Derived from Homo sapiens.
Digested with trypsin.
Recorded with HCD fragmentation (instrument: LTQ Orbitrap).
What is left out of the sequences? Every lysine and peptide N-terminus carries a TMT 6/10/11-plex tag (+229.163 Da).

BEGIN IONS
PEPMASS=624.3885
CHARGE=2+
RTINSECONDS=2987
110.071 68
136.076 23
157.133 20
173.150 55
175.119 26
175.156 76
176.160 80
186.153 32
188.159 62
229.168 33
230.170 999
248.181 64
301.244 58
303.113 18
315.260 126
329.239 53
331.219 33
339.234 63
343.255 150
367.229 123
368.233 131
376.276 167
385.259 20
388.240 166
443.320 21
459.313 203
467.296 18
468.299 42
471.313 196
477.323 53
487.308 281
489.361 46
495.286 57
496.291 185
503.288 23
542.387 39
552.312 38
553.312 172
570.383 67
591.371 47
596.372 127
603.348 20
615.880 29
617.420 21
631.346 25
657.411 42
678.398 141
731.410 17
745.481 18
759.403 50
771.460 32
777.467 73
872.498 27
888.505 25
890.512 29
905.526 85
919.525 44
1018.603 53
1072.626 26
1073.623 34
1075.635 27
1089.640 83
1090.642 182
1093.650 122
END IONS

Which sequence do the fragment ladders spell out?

For precursor m/z 624.3885 and charge 2+: neutral mass 1246.762 Da.

y series read C-terminus first; origin at water plus a proton (19.018):
y1 376.276: +357.258 = K(+229.16)
y2 477.323: +101.047 = T
y3 591.371: +114.048 = N
y4 678.398: +87.027 = S
y5 777.467: +99.069 = V
y6 905.526: +128.059 = Q
From: last y ion; to: whole peptide (MH+); difference: 342.24 = L/I with the terminal +229.16

b ladder, read from the N-terminal end, beginning with a proton (1.007):
b1 343.255: +342.248 = L/I with the terminal +229.16
b2 471.313: +128.058 = Q
b3 570.383: +99.070 = V
b4 657.411: +87.028 = S
b5 771.460: +114.049 = N
b6 872.498: +101.038 = T
MH+ minus water minus the last b ion: 357.26 = K(+229.16)

Assigned peptide IQVSNTK, theoretical mass 1246.765 Da. Telling L from I takes more than these masses.

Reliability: 99%
Annotated peaks: 230.170 is tag ion, 315.260 is a1, 343.255 is b1, 376.276 is y1, 443.320 is a2, 459.313 is y2-H2O, 471.313 is b2, 477.323 is y2, 542.387 is a3, 570.383 is b3, 591.371 is y3, 615.880 is precursor-NH3²⁺, 657.411 is b4, 678.398 is y4, 771.460 is b5, 777.467 is y5, 872.498 is b6, 888.505 is y6-NH3, 905.526 is y6